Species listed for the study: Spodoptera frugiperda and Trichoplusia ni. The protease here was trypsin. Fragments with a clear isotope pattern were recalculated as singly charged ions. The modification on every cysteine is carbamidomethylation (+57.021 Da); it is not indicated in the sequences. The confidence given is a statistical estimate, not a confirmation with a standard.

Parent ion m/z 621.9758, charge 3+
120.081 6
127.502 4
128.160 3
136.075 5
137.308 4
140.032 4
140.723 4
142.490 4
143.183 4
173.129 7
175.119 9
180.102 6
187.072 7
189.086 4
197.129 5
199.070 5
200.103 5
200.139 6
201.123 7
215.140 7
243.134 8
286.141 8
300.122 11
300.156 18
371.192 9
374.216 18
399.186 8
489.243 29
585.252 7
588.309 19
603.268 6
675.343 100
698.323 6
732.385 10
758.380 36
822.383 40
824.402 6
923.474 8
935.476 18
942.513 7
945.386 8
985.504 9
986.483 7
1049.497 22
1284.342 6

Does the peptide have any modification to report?
Yes: oxidation on M11.

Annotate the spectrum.
175.119 = y1 +R, 374.216 = y3 +AQ, 489.243 = y4 +D, 588.309 = y5 +V, 675.343 = y6 +S, 822.383 = y7 +M[Oxidation], 935.476 = y8 +L, 1049.497 = y9 +N, 603.268 = b6, 286.141 = y5-NH3^2+, 758.380 = y7-CH4SO, 985.504 = y9-CH4SO, 199.070 = b2-H2O, 300.122 = b3-H2O, 399.186 = b4-H2O, 585.252 = b6-H2O, 698.323 = b7-H2O, 189.086 = a2, 173.129 = internal-TV-CO, 187.072 = internal-GE, 200.103 = internal-AQ, 201.123 = internal-TV, 215.140 = internal-EI-CO, 243.134 = internal-EI, 300.156 = internal-GEI

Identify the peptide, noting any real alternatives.
ESTVGEIVNLM[Oxidation]SVDAQR, probability 0.99